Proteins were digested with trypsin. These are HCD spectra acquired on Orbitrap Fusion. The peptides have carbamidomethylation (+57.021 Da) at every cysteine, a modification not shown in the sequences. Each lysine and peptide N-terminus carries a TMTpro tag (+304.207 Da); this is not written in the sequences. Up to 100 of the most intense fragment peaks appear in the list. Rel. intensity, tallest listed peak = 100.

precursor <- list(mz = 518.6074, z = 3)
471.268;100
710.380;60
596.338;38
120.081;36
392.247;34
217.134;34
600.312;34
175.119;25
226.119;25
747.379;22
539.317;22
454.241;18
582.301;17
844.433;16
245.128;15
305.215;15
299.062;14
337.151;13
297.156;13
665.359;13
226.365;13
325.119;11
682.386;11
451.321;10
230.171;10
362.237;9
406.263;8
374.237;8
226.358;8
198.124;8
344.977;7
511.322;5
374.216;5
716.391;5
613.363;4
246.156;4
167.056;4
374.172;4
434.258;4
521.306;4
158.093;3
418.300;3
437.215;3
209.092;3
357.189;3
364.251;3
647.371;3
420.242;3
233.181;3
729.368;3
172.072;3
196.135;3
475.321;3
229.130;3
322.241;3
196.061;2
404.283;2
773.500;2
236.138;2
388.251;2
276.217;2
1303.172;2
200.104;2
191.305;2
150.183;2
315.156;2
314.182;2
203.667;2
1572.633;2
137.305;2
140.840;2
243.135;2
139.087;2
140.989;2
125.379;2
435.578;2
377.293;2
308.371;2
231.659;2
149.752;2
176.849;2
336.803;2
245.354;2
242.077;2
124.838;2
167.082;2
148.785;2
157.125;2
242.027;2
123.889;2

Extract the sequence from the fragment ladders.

The precursor at m/z 518.6074, charge 3+, has a neutral mass of 1552.800 Da.

y series, C-terminal end first, starting from the mass of water plus a proton (19.018):
y1 175.119: +156.101 = R
y2 246.156: +71.037 = A
y3 374.216: +128.060 = Q
y4 471.268: +97.052 = P
y5 600.312: +129.044 = E
y6 747.379: +147.067 = F
y7 844.433: +97.054 = P
The whole peptide (MH+) lies 709.37 above the last y ion, matching a stretch that the mass alone does not identify

b series, N-terminal residue first, counted from a proton (1.007):
b1 392.247: +391.240 = S with the terminal +304.21
b2 539.317: +147.070 = F
b3 596.338: +57.021 = G
b4 710.380: +114.042 = N

The peptide in the match is SFGNPFEPQAR, at 1552.796 Da by calculation.

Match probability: 99%
Assignments: {"120.081": "imm F", "158.093": "y1-NH3", "172.072": "internal-GN", "175.119": "y1", "198.124": "internal-PQ-CO", "200.104": "internal-QA", "217.134": "internal-PF-CO", "226.119": "internal-PQ", "229.130": "y2-NH3", "236.138": "y4²⁺", "245.128": "internal-PF", "246.156": "y2", "297.156": "internal-PQA", "305.215": "intact tag", "357.189": "y3-NH3", "364.251": "a1", "374.172": "internal-PFE", "374.216": "y3", "392.247": "b1", "454.241": "y4-NH3", "471.268": "y4", "511.322": "a2", "521.306": "b2-H2O", "539.317": "b2", "582.301": "y5-H2O", "596.338": "b3", "600.312": "y5", "682.386": "a4", "710.380": "b4", "729.368": "y6-H2O", "747.379": "y6", "844.433": "y7"}